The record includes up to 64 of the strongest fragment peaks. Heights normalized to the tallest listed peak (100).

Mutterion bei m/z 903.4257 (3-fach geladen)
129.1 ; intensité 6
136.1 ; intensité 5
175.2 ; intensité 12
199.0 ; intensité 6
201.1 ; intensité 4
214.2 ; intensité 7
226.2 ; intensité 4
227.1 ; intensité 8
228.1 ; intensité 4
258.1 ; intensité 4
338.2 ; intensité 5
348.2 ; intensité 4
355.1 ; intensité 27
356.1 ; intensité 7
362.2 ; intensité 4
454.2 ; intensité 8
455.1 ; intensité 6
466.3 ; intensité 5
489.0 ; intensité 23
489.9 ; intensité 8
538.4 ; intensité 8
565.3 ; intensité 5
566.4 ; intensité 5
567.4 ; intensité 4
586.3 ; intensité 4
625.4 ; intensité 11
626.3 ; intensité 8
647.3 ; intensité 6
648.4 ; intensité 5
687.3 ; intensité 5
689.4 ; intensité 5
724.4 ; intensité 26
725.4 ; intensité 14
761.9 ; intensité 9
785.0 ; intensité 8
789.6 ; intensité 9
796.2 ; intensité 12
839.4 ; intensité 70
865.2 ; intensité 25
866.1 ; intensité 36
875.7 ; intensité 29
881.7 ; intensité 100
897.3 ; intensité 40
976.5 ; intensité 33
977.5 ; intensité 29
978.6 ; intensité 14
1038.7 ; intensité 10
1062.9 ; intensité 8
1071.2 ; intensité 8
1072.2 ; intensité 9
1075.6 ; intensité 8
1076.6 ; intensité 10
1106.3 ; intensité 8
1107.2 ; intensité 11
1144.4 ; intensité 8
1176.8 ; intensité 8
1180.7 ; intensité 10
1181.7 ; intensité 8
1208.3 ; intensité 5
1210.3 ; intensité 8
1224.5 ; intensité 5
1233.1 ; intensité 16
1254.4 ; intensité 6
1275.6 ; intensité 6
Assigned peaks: 839.4 -> y7 | 897.3 -> prec-H2O+++ | 976.5 -> y8 | 724.4 -> y6 | 489.0 -> y8++ | 725.4 -> y6 iso1 | 175.2 -> y1 | 625.4 -> y5 | 1107.2 -> y19++ | 1076.6 -> b19-H2O++ | 1180.7 -> y20++ | 1176.8 -> b21-H2O++ | 1075.6 -> y9 | 1254.4 -> y21++ | 338.2 -> y2 | 136.1 -> immonium Y | 226.2 -> y3++ | 201.1 -> b2 | 348.2 -> b3
Candidate: ISM[Oxidation]FCHVEPEQVICVHDVSSIYR at M+1
How sure: 0.85
Competing matches: none found
Protein match: CTP synthase 1 (CTPS1, P17812); Protein's organism: Homo sapiens; Neutral mass: 2707.255 Da (M+1 peak); Residues whose order the peaks leave open: I1-S2, C5-C14

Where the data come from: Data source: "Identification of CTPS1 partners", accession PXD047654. The sample under study is from Homo sapiens. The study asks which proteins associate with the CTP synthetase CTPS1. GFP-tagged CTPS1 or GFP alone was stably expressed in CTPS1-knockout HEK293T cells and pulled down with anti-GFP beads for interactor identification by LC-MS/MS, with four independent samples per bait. Experimental condition: strain: HEK293T; material: cells; extract: GFP-Trap immunoprecipitate, on-bead tryptic digest. Proteins were cut into peptides with trypsin. MS2 spectra: HCD, acquired on Orbitrap Fusion. Fragment masses are of low resolution, good to about 0.5 m/z.